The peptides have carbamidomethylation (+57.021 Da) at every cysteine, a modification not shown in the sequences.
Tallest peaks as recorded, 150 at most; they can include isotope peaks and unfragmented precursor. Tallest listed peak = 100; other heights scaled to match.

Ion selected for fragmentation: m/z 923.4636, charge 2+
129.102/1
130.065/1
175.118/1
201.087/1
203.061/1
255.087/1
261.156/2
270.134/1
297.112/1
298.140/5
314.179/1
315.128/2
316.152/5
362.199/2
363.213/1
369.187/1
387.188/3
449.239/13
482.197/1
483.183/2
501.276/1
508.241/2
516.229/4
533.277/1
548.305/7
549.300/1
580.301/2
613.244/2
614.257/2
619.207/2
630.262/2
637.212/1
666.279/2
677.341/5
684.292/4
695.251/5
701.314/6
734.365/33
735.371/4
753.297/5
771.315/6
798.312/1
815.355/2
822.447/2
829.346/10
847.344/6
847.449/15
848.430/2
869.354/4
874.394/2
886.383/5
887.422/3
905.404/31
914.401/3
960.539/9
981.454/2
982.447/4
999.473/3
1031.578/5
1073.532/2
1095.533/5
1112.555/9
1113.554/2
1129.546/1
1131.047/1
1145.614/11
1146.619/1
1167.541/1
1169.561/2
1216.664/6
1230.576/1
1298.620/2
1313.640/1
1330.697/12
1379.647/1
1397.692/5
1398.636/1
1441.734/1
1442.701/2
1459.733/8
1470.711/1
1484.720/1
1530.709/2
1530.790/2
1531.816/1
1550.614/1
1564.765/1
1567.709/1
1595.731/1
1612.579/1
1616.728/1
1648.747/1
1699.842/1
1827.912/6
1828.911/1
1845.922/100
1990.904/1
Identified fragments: 261.156 = y_2 +NK | 362.199 = y_3 +T | 449.239 = y_4 +S | 548.305 = y_5 +V | 677.341 = y_6 +E | 734.365 = y_7 +G | 847.449 = y_8 +I | 960.539 = y_9 +L | 1031.578 = y_10 +A | 1145.614 = y_11 +N | 1216.664 = y_12 +A | 1330.697 = y_13 +N | 1459.733 = y_14 +E | 1530.790 = y_15 +A | 822.447 = y_16^2 +L | 316.152 = b_3 +DSL | 387.188 = b_4 +A | 516.229 = b_5 +E | 630.262 = b_6 +N | 701.314 = b_7 +A | 815.355 = b_8 +N | 886.383 = b_9 +A | 999.473 = b_10 +L | 1112.555 = b_11 +I | 1169.561 = b_12 +G | 1298.620 = b_13 +E | 1397.692 = b_14 +V | 1484.720 = b_15 +S | 1699.842 = b_17 +TN | 129.102 = y_1-H2O | 1441.734 = y_14-H2O | 1442.701 = y_14-NH3 | 298.140 = b_3-H2O | 613.244 = b_6-NH3 | 684.292 = b_7-NH3 | 798.312 = b_8-NH3 | 869.354 = b_9-NH3 | 981.454 = b_10-H2O | 982.447 = b_10-NH3 | 1095.533 = b_11-NH3 | 1845.922 = prec | 201.087 = int AE | 315.128 = int AEN | 735.371 = y_7 iso1 | 1113.554 = b_11 iso1 | 1146.619 = y_11 iso1
Likeliest peptide: DSLAENANALIGEVSTNK 99%
PTMs: none
Molecular formula: C76H128N22O31
Monoisotopic mass: 1844.9116 Da
Error: +0.6 ppm
Cleavages seen: 16 of 17
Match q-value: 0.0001
Residues the ladder does not order: D1-S2

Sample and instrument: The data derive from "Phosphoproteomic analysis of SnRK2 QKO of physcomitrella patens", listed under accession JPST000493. Experimental condition: organism: Physcomitrella patens. Protease used: trypsin. The measurements were made on TripleTOF 5600.